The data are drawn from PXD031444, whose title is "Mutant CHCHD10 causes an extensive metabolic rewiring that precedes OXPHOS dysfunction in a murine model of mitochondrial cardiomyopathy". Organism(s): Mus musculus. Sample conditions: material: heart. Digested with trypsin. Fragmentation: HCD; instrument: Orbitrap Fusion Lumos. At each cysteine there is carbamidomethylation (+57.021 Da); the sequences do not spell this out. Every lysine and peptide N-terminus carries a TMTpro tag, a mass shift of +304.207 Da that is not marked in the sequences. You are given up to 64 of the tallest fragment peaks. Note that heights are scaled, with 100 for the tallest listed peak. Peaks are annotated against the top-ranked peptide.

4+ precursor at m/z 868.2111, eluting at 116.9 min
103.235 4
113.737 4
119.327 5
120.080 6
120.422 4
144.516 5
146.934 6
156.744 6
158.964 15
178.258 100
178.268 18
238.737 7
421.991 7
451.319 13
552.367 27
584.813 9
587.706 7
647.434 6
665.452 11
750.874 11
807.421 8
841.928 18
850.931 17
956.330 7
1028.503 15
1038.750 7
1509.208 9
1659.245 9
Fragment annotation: 451.319 = y1, 552.367 = y2, 665.452 = y3, 750.874 = b11²⁺, 807.421 = b12²⁺, 850.931 = b13²⁺, 1028.503 = b16²⁺, 841.928 = b13-H2O²⁺, 120.080 = imm(F)
Leading candidate: THPSQSQPFADLSPEELTAVMSFLTK - high, 90%
Chemical formula: C143[13C]14H247N33[15N]4O48S
Calculated mass: 3468.8096 Da
Mass error: +1.6 ppm
Intensity explained: 35%
Backbone bonds with an ion: 7 of 25
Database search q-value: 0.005
Protein match: Amine oxidase [copper-containing] 3 (Aoc3, O70423)
Position in protein: 52-77
Species: Mus musculus
Observed mass: 3468.815 Da
Order not fixed by the main ion series: T1-D11, P14-E16, L17-F23